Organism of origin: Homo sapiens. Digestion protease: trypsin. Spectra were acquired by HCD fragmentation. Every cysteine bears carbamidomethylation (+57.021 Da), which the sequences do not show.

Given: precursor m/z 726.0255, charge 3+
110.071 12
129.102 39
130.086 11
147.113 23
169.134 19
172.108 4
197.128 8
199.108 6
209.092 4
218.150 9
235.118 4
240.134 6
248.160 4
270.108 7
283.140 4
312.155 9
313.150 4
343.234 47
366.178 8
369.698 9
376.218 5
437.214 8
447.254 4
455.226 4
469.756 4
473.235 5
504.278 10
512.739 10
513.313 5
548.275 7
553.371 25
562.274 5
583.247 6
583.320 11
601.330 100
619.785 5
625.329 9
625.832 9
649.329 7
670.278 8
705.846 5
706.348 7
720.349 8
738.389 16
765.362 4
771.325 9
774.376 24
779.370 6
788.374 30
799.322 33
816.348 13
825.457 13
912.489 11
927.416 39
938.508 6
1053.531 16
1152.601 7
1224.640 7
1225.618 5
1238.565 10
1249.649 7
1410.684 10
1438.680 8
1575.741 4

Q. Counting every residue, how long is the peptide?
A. Length: 21 residues.

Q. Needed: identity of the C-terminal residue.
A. Lysine (K).

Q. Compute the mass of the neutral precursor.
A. The value is 2175.055 Da, the product of (m/z − 1.00728) and 3.

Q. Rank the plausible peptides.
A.
1. [-17.0265]-QADRESEKPVDSLHPGAGTAK, high, 99%

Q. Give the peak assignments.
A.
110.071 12 Imm-H
129.102 39 y(1)-H2O
130.086 11 y(1)-NH3
147.113 23 y(1)
169.134 19 internal PV-CO
172.108 4 none
197.128 8 internal PV
199.108 6 none
209.092 4 none
218.150 9 y(2)
235.118 4 internal HP
240.134 6 none
248.160 4 none
270.108 7 a(3)
283.140 4 internal PGAG
312.155 9 internal PVD
313.150 4 none
343.234 47 none
366.178 8 none
369.698 9 y(8)^2
376.218 5 y(4)
437.214 8 none
447.254 4 y(5)
455.226 4 internal PGAGTA
469.756 4 y(10)^2
473.235 5 none
504.278 10 y(6)
512.739 10 b(9)^2
513.313 5 none
548.275 7 none
553.371 25 none
562.274 5 b(10)^2
583.247 6 b(5)
583.320 11 y(7)-H2O
601.330 100 y(7)
619.785 5 b(11)^2
625.329 9 y(13)^2
625.832 9 y(13)^2+i
649.329 7 internal PVDSLH
670.278 8 b(6)
705.846 5 none
706.348 7 none
720.349 8 precursor-NH3^3
738.389 16 y(8)
765.362 4 none
771.325 9 a(7)
774.376 24 none
779.370 6 b(14)-H2O^2
788.374 30 b(14)^2
799.322 33 b(7)
816.348 13 none
825.457 13 none
912.489 11 none
927.416 39 b(8)
938.508 6 y(10)
1053.531 16 y(11)
1152.601 7 y(12)
1224.640 7 none
1225.618 5 none
1238.565 10 b(11)
1249.649 7 y(13)
1410.684 10 a(13)
1438.680 8 b(13)
1575.741 4 b(14)

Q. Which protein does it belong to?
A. Spermatogenesis-associated protein 33 (SPATA33, Q96N06), residues 40 to 60.

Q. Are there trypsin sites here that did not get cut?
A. 1 missed: after R4.